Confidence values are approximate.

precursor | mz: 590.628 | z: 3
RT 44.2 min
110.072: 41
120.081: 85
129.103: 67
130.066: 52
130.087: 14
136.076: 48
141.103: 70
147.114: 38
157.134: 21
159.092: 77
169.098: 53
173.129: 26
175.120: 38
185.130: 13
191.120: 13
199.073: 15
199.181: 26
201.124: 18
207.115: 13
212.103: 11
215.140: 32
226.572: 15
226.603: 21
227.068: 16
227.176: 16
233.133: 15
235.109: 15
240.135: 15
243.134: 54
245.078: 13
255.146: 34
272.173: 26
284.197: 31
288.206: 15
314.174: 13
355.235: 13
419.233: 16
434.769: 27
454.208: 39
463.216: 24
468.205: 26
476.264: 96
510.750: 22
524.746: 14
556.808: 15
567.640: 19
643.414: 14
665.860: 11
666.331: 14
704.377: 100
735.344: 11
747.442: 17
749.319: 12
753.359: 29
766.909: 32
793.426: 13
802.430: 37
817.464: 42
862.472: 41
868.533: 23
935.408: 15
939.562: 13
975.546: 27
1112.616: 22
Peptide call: EDAKEHGWLLDGFPR
Assignment confidence: near certain
Calculated monoisotopic mass: 1768.8533 Da | Matched intensity: 34% | Backbone bonds with an ion: 6 of 14 | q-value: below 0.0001 | Observed mass: 1768.862 Da
Annotation:
mz,ion
110.072,immonium H
120.081,immonium F
159.092,immonium W
175.120,y1
227.068,b2-H2O
245.078,b2
255.146,y2-NH3
272.173,y2
468.205,b8-H2O^2
476.264,y4
524.746,b9-H2O^2
704.377,y6
749.319,b7-H2O
817.464,y7
935.408,b8-H2O

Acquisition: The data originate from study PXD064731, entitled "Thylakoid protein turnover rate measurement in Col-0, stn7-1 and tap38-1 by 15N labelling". The sample derives from Arabidopsis thaliana. The study asks how state transitions affect thylakoid protein turnover in Arabidopsis. In vivo 15N labelling was used to measure turnover rates in wild type Col-0 and in stn7-1 and tap38-1 knockout mutants, which are locked in State I and State II respectively. Only two wild-type runs, at labelling time points T0 and T1, are present here. Sample conditions: strain: Col-0; genotype: wild type; treatment: 15N metabolic labelling. Protease used: trypsin. For these measurements the instrument was Orbitrap Exploris 240 and fragmentation was done by HCD.